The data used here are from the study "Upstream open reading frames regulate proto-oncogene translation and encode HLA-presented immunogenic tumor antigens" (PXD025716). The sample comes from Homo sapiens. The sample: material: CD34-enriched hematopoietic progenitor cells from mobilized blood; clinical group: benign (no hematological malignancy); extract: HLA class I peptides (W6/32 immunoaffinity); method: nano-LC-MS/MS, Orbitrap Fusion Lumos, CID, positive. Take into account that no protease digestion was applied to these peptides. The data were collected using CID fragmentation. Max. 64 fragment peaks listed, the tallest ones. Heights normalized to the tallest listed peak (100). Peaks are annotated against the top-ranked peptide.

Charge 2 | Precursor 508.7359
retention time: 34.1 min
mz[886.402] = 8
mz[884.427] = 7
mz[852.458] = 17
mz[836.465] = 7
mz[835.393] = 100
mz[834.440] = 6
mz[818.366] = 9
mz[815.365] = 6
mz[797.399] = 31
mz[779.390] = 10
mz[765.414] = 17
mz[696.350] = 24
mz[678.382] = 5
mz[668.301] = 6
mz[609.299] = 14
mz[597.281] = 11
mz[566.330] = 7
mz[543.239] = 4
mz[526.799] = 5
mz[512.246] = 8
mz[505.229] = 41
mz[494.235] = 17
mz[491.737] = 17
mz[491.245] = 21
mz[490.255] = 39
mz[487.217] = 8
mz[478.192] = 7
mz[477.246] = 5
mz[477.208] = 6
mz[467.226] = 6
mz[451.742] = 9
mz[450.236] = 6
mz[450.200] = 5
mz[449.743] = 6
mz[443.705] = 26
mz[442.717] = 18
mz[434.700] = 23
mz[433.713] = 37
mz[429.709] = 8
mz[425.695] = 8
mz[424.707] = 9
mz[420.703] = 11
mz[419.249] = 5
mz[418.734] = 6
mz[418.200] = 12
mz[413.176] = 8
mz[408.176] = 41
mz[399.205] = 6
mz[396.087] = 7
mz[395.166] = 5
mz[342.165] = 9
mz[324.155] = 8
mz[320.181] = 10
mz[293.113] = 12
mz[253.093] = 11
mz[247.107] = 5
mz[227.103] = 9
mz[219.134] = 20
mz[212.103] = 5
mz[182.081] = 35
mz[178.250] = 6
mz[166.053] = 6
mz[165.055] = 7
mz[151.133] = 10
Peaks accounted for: 182.081: y1; 408.176: y3; 505.229: y4; 512.246: b5; 609.299: b6; 835.393: b8; 293.113: y2-H2O; 487.217: y4-H2O; 494.235: b5-H2O; 818.366: b8-NH3; 324.155: internal-PPE; 413.176: internal-PNSN
First choice: VPNSNPPEY
Chance of being right: 90%
Modified residues: none
Monoisotopic mass: 1015.4611 Da
Residues the ladder does not order: V1-N5, P7-E8
Likely also present: IHQAM[+15.9949]VTSL/2 at m/z 508.26, with 219.134: y2; 320.181: y3; 419.249: y4; 597.281: b5; 696.350: b6; 797.399: b7; 884.427: b8